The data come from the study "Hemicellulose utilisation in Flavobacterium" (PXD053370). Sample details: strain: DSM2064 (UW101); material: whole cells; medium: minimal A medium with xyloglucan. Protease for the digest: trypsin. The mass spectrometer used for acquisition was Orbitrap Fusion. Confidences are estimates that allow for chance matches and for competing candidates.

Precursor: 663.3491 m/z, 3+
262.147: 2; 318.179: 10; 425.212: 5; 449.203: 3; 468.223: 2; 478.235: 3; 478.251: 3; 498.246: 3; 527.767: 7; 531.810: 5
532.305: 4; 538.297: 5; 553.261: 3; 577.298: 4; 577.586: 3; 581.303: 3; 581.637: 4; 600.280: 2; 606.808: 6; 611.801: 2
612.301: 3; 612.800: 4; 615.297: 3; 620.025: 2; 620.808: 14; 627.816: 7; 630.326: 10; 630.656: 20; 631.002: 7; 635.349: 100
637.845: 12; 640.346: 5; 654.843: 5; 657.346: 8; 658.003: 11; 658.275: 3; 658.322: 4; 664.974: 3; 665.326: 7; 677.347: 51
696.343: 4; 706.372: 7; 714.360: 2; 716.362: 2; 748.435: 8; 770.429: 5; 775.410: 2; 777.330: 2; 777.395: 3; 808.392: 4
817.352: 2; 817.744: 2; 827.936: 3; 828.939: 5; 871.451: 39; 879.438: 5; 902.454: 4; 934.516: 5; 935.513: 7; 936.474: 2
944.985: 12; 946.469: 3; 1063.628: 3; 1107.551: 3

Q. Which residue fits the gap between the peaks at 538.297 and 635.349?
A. The observed gap, 97.052, agrees with the residue mass of proline (P), 97.053.

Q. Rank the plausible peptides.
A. VFSDKHPDKWIPLYSR
Estimated probability: 99%

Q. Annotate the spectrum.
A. y2 = 262.147, y5++ = 318.179, y3 = 425.212, b4 = 449.203, int SDKH = 468.223, b9++ = 527.767, y8++ = 531.810, y4 = 538.297, b5 = 577.298, y14+++ = 581.303, y14+++ isotope = 581.637, b10-H2O++ = 611.801, b10-NH3++ = 612.301, b10-NH3++ isotope = 612.800, b10++ = 620.808, y15+++ = 630.326, y15+++ isotope = 630.656, y5 = 635.349, y10++ = 637.845, int PDKWI = 640.346, precursor-H2O+++ = 657.346, b11++ = 677.347, b6-H2O = 696.343, y11++ = 706.372, b6 = 714.360, y6 = 748.435, y12++ = 770.429, y13++ = 827.936, y14++ = 871.451, y7 = 934.516, y15-NH3++ = 936.474, y15++ = 944.985